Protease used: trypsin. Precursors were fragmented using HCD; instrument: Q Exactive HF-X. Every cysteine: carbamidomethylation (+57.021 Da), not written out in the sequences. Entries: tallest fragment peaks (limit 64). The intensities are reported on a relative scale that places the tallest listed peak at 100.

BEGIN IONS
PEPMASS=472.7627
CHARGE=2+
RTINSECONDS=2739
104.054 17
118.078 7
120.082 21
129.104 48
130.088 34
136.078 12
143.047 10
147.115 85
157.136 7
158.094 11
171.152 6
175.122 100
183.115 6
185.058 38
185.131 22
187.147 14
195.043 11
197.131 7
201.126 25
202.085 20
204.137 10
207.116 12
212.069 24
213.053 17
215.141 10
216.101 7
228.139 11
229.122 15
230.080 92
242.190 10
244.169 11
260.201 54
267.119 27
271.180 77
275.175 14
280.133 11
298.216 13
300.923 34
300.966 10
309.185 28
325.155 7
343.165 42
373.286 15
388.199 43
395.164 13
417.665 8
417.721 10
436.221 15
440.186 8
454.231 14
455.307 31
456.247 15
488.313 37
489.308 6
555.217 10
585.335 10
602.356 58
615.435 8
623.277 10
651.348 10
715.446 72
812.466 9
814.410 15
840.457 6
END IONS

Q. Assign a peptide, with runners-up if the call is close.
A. DNLNDILK [0.99]

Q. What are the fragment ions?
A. 230.08 = b2, 147.12 = y1, 715.45 = y6, 602.36 = y5, 260.20 = y2, 129.10 = y1-H2O, 343.17 = b3, 488.31 = y4, 130.09 = y1-NH3, 212.07 = b2-H2O, 202.09 = a2, 213.05 = b2-NH3, 373.29 = y3, 555.22 = b5-NH3, 242.19 = y2-H2O, 585.34 = y5-NH3, 812.47 = y7-NH3, 440.19 = b4-NH3, 325.16 = b3-H2O

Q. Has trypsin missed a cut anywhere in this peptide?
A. None.

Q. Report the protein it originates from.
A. Asp23/Gls24 family envelope stress response protein (CKN69_10820, A0A2R8A0N3, Carnobacterium divergens), residues 44 to 51; the same sequence is also encoded elsewhere (other genes: 1).